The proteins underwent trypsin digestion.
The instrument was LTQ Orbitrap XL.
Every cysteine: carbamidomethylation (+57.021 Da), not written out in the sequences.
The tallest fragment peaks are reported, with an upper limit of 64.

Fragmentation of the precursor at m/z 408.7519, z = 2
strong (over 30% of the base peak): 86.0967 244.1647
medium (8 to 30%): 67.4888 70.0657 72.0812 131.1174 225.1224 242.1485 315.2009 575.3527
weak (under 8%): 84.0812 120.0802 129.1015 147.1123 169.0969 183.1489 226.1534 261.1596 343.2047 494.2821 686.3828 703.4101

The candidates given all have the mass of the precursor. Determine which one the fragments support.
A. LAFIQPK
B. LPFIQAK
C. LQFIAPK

Candidate C, LQFIAPK. Ion types: b and y; matched: 3 for A, 2 for B and 6 for C.

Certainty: 99%
Peak assignments: [(147.1123, "y1"), (244.1647, "y2"), (315.2009, "y3"), (575.3527, "y5"), (703.4101, "y6"), (242.1485, "b2"), (129.1015, "y1-H2O"), (226.1534, "y2-H2O"), (686.3828, "y6-NH3"), (225.1224, "b2-NH3"), (169.0969, "int. AP"), (261.1596, "int. FI"), (70.0657, "immonium P"), (84.0812, "immonium K-NH3"), (86.0967, "immonium L/I"), (120.0802, "immonium F")]